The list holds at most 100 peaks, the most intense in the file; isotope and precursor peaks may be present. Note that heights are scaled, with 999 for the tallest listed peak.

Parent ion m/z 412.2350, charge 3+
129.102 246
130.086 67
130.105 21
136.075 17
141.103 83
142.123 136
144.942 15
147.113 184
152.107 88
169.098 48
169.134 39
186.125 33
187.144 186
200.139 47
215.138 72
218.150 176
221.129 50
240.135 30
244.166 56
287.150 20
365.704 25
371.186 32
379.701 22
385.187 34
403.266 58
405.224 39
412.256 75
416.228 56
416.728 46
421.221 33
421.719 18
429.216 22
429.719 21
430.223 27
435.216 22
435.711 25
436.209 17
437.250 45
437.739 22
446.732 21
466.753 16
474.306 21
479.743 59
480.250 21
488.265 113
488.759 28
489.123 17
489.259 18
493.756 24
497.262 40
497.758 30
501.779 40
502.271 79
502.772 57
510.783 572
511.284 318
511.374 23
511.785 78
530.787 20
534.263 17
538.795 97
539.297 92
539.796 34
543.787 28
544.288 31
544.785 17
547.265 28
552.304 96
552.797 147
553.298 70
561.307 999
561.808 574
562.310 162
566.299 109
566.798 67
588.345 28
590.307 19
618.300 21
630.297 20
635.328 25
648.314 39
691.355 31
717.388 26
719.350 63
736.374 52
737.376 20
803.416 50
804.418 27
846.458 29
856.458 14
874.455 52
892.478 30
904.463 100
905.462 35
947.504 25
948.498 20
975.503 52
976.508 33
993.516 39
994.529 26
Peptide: LTFRENAK(cam)AK - strong
PTMs: carbamidomethylation on K8; Calculated monoisotopic mass: 1233.6830 Da; Protein: Microtubule-associated protein tau (MAPT, P10636); Location: 693-702; Precursor neutral mass: 1233.683 Da; Stretches of unproven order: none
Annotated peaks: 129.102 y1-H2O, 130.086 y1-NH3, 130.105 y1-H2O 13C, 147.113 y1, 187.144 a2, 200.139 y2-H2O, 215.138 b2, 218.150 y2, 403.266 y3, 405.224 int. TFR, 437.250 y7++, 474.306 y4, 501.779 y8-H2O++, 502.271 y8-NH3++, 502.772 y8-NH3++ 13C, 510.783 y8++, 511.284 y8++ 13C, 511.785 y8++ 13C2, 547.265 int. FREN, 552.304 y9-H2O++, 552.797 y9-NH3++, 553.298 y9-NH3++ 13C, 561.307 y9++, 561.808 y9++ 13C, 562.310 y9++ 13C2, 588.345 y5, 717.388 y6, 856.458 y7-NH3

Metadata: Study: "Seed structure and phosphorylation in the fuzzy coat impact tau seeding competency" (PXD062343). The biological material was derived from Homo sapiens. The study asks how tau filament core structure and phosphorylation of the disordered fuzzy coat affect tau seeding in primary neurons and mice. For the proteomics part, tau was phosphorylated in vitro with single kinases (CK1 delta, GSK3 beta, SAPK4) or a combination of all three. Excised gel bands were analysed by LC-MS/MS to map phosphorylation sites against untreated tau, with one run per treatment. In vitro kinase reaction (2.5 h, 30 °C); SDS-PAGE band excised, reduced, alkylated, in-gel trypsin digest; nano C18 LC (30 min gradient) on Orbitrap Exploris 480, DDA with HCD; phosphosite search with Proteome Discoverer. Digest: trypsin. Run on Orbitrap Exploris 480, fragmented with HCD.